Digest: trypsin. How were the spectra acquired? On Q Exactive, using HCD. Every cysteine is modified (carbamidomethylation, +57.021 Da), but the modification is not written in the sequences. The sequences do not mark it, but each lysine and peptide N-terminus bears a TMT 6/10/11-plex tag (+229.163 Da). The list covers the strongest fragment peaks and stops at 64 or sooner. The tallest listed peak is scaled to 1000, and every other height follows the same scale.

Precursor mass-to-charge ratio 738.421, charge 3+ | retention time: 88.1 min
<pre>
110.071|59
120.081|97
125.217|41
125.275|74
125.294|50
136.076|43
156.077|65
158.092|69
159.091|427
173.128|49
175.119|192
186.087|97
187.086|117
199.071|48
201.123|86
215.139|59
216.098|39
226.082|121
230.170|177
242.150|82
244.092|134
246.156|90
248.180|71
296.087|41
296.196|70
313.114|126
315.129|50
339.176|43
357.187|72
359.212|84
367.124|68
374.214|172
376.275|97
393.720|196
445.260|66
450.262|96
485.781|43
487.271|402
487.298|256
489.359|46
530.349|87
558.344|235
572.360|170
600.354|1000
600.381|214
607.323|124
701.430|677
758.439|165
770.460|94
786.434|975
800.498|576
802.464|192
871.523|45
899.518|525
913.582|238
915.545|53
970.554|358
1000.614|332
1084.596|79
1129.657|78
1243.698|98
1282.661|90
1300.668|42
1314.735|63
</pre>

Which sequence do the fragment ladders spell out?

The 3+ precursor at m/z 738.421 corresponds to a neutral mass of 2212.241 Da.

Here is the y series, read from the C-terminus and starting from water plus a proton (19.018):
y1 175.119: +156.101 = R
y2 246.156: +71.037 = A
y3 374.214: +128.058 = Q
y4 487.298: +113.084 = L/I
y5 600.381: +113.083 = L/I
y6 701.430: +101.049 = T
y7 800.498: +99.068 = V
y8 913.582: +113.084 = L/I
y9 1000.614: +87.032 = S
y10 1129.657: +129.043 = E
y11 1243.698: +114.041 = N
y12 1314.735: +71.037 = A
Mass difference, last y ion to MH+: 898.51 = a gap of unknown composition

b ladder from the N-terminus, baseline proton = 1.007:
b1 359.212: +358.205 = E with the terminal +229.16
b2 487.271: +128.059 = Q
b3 600.354: +113.083 = L/I
b4 786.434: +186.080 = W
b5 899.518: +113.084 = L/I
b6 970.554: +71.036 = A
b7 1084.596: +114.042 = N
b9 1300.668: +216.072 = maybe D + T, or E + S; order not shown

The matching peptide is EQLWLANESLVTLLQAR; 2212.242 Da is its calculated mass. Telling L from I takes more than these masses.

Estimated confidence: 99%
Peak labels: 158.09 y1-NH3; 159.09 immonium W; 173.13 internal SL-CO; 175.12 y1; 186.09 internal AN; 201.12 internal SL; 215.14 internal TL; 216.10 internal NE-CO; 226.08 internal NE-H2O; 230.17 whole tag; 242.15 internal QL; 244.09 internal NE; 246.16 y2; 315.13 internal ANE; 357.19 y3-NH3; 359.21 b1; 374.21 y3; 487.27 b2; 487.30 y4; 572.36 a3; 600.35 b3; 600.38 y5; 701.43 y6; 758.44 a4; 786.43 b4; 800.50 y7; 871.52 a5; 899.52 b5; 913.58 y8; 970.55 b6; 1000.61 y9; 1084.60 b7; 1129.66 y10; 1243.70 y11; 1282.66 b9-H2O; 1300.67 b9; 1314.74 y12